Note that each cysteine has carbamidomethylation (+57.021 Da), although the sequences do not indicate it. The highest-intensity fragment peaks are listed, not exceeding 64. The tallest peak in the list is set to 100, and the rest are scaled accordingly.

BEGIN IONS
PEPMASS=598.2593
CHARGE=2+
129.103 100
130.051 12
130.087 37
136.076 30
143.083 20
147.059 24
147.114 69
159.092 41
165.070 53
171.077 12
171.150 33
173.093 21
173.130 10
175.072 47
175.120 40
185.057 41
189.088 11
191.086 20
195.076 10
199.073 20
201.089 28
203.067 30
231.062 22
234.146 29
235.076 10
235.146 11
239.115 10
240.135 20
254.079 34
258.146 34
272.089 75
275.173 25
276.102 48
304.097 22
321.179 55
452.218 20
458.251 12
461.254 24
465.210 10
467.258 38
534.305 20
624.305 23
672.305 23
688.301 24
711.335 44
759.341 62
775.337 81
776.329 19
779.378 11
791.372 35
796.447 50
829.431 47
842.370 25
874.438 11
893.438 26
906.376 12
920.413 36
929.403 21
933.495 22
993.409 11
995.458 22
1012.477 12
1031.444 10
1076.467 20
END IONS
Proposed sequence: M[+15.9949]QETNDWQK [99%]
Modified residues: oxidation on M1
Chemical formula: C49H74N14O19S
Calculated mass: 1194.4975 Da
Precursor error: +5.4 ppm
Explained intensity: 26%
Backbone bonds with an ion: 5 of 8
Stretches of unproven order: M1-Q2, T4-D6
Peak assignments: 129.103 y1-H2O+, 130.087 y1-NH3+, 147.114 y1+, 159.092 imm. W, 258.146 y2-NH3+, 275.173 y2+, 276.102 b2+, 461.254 y3+, 672.305 y5-H2O+, 791.372 y6+, 920.413 y7+, 1031.444 y8-NH3+

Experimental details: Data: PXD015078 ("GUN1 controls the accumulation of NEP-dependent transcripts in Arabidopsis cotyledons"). Source species: Arabidopsis thaliana. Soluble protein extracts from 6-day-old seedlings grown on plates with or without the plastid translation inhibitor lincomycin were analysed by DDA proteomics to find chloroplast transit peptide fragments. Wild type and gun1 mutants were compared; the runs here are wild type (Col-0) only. Proteolysis: trypsin. The instrument used was Q Exactive.